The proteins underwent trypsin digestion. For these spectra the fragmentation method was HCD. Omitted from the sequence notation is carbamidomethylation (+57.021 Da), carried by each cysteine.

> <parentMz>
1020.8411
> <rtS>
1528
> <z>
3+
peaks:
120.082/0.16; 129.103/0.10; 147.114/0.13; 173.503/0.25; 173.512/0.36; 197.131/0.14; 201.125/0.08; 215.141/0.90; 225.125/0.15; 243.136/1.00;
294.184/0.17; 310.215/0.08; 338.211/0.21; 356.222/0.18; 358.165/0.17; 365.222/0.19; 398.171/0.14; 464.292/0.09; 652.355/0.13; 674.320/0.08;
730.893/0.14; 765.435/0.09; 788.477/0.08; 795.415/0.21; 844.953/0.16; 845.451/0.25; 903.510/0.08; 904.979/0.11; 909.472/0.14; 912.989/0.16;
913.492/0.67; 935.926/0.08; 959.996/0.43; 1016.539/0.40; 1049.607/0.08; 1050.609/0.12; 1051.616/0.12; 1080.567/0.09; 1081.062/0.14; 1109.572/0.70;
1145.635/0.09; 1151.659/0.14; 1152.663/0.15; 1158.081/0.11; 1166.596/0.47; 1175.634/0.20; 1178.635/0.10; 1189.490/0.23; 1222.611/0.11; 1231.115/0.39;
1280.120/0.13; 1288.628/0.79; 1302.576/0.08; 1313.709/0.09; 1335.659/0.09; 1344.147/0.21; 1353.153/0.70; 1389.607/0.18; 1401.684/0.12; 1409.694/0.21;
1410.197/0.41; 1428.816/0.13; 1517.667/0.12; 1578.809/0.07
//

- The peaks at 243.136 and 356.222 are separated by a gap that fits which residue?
  The observed gap, 113.086, agrees with the residue mass of leucine or isoleucine (L/I), 113.084.

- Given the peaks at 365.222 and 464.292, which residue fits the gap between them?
  The peaks are 99.070 apart, matching valine (V) with residue mass 99.068.

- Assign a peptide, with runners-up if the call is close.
  ELIEDENGELTEVEREPGANAIGMVAFK
Confidence: firm

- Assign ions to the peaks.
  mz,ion
120.082,imm. F
129.103,y1-H2O
147.114,y1
215.141,a2
225.125,b2-H2O
243.136,b2
294.184,y2
338.211,b3-H2O
356.222,b3
358.165,internal IED
365.222,y3
464.292,y4
652.355,y6
730.893,y14++
765.435,y7
795.415,y15++
844.953,y16++
845.451,y16++ 13C
909.472,y17++
959.996,y18++
1016.539,y19++
1081.062,y20++
1109.572,y21++
1158.081,y22-NH3++
1166.596,y22++
1175.634,y12
1222.611,y23-NH3++
1231.115,y23++
1280.120,y24-NH3++
1288.628,y24++
1344.147,y25-H2O++
1353.153,y25++
1409.694,y26++
1410.197,y26++ 13C

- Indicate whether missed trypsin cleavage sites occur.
  1 altogether: after R15.

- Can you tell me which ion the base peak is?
  What appears at m/z 243.136 is b2, namely the first 2 residues (EL), charge 1+.

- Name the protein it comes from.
  Acetyl-CoA carboxylase (ACC1, Q00955), residues 1541 to 1568.